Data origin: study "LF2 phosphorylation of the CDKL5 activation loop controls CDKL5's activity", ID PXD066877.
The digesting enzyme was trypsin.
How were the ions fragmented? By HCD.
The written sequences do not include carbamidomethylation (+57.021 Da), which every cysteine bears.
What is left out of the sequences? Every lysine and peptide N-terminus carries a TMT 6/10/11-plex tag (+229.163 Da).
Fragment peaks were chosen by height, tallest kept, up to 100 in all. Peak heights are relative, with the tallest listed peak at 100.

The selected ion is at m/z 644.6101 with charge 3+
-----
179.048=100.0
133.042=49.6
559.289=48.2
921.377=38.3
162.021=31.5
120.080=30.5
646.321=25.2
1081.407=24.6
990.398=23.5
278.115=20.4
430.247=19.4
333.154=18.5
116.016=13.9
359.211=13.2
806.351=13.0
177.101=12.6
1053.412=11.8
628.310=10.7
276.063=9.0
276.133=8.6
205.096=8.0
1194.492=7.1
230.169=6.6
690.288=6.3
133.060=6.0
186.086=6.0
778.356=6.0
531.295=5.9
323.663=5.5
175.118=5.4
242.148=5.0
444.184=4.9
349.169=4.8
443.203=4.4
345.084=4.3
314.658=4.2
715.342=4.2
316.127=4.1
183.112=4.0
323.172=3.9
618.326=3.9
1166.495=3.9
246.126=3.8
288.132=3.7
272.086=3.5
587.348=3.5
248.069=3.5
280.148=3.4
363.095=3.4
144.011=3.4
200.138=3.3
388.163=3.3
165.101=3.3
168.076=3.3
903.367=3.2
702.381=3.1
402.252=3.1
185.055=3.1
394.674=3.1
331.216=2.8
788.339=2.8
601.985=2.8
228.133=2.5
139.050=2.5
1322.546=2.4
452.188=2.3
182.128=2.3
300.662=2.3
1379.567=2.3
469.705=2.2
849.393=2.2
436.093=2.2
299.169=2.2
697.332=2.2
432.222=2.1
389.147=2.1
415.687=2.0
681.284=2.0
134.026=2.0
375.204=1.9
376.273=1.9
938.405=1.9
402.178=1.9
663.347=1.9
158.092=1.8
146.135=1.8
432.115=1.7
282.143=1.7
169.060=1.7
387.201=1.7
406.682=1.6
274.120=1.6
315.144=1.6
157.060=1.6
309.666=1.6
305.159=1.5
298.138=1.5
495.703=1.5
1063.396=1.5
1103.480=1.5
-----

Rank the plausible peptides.
EAESCDCLQGFQVC
Conf.: secure, 99%

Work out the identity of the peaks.
y_1 179.048 | imm C(cam) 133.042 | b_3 559.289 | b_6 921.377 | imm F 120.080 | b_4 646.321 | b_7 1081.407 | y_2 278.115 | b_2 430.247 | internal QGF 333.154 | b_1 359.211 | b_5 806.351 | internal GF-CO 177.101 | a_7 1053.412 | b_4-H2O 628.310 | internal CD 276.063 | internal FQ 276.133 | internal GF 205.096 | b_8 1194.492 | tag ion 230.169 | internal QG 186.086 | a_5 778.356 | a_3 531.295 | internal LQ 242.148 | internal SCD-H2O 345.084 | a_4 618.326 | a_8 1166.495 | internal CL-CO 246.126 | internal SC 248.069 | internal SCD 363.095 | internal QV-CO 200.138 | y_3-H2O 388.163 | b_6-H2O 903.367 | a_2 402.252 | a_1 331.216 | b_5-H2O 788.339 | internal QV 228.133 | b_9 1322.546 | b_10 1379.567 | internal CDC 436.093 | internal LQG 299.169 | internal GFQV 432.222 | y_3-NH3 389.147 | internal CLQ 402.178 | internal QG-CO 158.092 | internal CL 274.120 | b_7-H2O 1063.396